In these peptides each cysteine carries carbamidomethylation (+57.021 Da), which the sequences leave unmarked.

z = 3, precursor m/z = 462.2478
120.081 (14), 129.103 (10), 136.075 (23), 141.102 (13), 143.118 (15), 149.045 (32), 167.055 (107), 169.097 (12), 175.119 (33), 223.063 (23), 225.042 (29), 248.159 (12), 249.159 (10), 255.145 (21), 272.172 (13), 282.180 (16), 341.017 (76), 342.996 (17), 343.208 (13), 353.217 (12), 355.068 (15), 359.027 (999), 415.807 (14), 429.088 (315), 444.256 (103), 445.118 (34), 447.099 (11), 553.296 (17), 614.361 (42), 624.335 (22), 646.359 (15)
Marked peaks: {"a2": 141.10, "b2": 169.10, "y1": 175.12, "y2-NH3": 255.15, "y2": 272.17, "b3": 282.18, "y3": 343.21, "b4": 353.22, "y4": 444.26, "b6": 553.30, "y6": 614.36, "b7": 624.34}
Suggested sequence: APLAAEAM[+15.9949]GITAPR, 99%
Calculated mass: 1383.7180 Da
Matched intensity: 15%
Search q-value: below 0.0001
Neutral mass: 1383.722 Da

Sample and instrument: Digested with trypsin. How were the spectra acquired? On Q Exactive, using HCD.